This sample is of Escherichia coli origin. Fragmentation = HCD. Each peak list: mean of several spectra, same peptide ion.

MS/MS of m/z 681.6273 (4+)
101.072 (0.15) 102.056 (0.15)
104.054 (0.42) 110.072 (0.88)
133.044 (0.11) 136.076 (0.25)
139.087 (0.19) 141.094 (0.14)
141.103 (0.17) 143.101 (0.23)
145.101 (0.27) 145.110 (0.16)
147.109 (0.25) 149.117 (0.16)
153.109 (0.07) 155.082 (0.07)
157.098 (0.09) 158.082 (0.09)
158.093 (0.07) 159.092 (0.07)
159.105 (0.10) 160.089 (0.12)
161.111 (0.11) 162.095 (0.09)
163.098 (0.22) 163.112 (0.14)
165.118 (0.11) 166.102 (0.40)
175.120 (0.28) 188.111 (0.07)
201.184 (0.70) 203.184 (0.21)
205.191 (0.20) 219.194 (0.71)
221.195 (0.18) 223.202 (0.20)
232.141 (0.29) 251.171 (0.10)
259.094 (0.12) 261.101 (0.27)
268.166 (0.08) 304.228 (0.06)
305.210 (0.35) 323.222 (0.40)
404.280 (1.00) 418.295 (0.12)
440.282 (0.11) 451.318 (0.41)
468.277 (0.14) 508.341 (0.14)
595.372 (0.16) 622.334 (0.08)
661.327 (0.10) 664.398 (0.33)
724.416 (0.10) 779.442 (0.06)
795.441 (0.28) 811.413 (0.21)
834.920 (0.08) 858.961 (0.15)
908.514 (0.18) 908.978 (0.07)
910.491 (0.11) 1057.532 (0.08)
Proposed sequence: (+304.21)-VPYMLVC(+57.02)GDK(+304.21)EVESGK(+304.21)
Confidence: 99%
Formula: C99[13C]21H199N28[15N]3O35S2; Calculated mass: 2722.4802 Da; Bond coverage: 9 of 15; Protein's organism: Escherichia coli; Stretches of unproven order: P2-Y3, C7-V12
Fragment ions: 102.056 imm(E); 104.054 imm(M); 133.044 imm(C(cam)); 136.076 imm(Y); 305.210 tag ion; 404.280 b1; 451.318 y1; 508.341 y2; 595.372 y3; 664.398 b3; 724.416 y4; 795.441 b4; 858.961 y10++; 908.514 b5